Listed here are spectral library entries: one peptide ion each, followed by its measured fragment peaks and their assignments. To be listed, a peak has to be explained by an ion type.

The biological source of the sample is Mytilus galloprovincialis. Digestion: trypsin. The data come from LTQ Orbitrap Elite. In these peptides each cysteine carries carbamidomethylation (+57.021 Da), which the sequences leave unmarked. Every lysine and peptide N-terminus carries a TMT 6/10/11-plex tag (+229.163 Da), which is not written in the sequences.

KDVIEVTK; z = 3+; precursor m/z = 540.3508
230.170;10000 tag ion, 376.276;4636 y1, 477.324;4079 y2, 522.332;677 b5 2+, 576.394;2025 y3, 702.458;4614 b2,
705.438;3319 y4, 773.525;520 a3, 801.527;1174 b3, 818.519;1398 y5, 914.605;695 b4, 917.583;1115 y6,
1032.617;938 y7, 1043.649;3118 b5
Probability correct: 0.99